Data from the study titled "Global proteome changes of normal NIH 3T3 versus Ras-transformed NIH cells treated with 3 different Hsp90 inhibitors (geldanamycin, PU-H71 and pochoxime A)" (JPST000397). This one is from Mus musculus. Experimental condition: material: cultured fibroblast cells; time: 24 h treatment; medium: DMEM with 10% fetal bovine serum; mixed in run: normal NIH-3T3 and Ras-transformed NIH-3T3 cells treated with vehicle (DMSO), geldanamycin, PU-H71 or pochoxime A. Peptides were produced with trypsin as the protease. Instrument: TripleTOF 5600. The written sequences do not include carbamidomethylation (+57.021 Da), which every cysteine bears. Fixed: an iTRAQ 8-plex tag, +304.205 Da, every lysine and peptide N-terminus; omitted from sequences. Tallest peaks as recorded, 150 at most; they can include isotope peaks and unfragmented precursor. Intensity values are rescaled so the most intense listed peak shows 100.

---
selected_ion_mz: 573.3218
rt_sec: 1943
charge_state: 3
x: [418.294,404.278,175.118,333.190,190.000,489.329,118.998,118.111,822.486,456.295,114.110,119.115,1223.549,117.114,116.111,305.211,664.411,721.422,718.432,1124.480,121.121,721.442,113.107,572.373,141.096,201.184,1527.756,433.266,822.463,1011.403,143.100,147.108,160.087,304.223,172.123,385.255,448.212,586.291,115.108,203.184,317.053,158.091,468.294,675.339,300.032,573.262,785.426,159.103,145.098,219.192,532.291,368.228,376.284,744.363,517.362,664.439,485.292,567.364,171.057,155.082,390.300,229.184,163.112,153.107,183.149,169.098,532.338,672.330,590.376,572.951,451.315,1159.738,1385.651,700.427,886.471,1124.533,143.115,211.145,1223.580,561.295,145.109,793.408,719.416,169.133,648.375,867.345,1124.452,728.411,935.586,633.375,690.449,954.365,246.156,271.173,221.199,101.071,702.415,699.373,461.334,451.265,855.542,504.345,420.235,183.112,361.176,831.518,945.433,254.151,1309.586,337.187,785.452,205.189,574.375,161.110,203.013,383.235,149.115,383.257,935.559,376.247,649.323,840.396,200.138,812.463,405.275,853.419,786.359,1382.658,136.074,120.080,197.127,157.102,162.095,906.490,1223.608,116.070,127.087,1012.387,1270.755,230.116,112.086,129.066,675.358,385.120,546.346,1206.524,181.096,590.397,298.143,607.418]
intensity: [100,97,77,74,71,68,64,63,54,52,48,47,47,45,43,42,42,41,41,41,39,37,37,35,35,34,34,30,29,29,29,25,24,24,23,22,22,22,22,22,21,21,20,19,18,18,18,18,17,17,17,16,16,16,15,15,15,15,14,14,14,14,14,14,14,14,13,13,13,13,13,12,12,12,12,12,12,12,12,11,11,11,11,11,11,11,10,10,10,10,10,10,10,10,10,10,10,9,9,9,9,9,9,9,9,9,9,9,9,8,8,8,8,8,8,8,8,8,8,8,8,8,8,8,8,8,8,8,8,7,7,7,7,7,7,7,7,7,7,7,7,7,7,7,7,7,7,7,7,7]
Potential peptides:
1. AGVTCIILPAENR	90%
Modifications: only the fixed ones; Elemental formula: C67[13C]7H128N21[15N]O22S; Calculated monoisotopic mass: 1716.9499 Da; Precursor mass error: -3.7 ppm; Share of listed intensity explained: 21%; Protein match: Lon protease homolog, mitochondrial (Lonp1, Q8CGK3); Measured neutral mass: 1716.944 Da
Ions assigned: 175.118 y1, 118.111 reporter, 114.110 reporter, 119.115 reporter, 117.114 reporter, 116.111 reporter, 305.211 whole tag, 121.121 reporter, 113.107 reporter, 433.266 b2, 586.291 y5, 115.108 reporter, 158.091 y1-NH3, 532.338 b3, 793.408 b5, 633.375 b4, 699.373 y6, 504.345 a3, 376.247 b1, 812.463 y7, 405.275 a2, 906.490 b6, 112.086 imm. R-NH3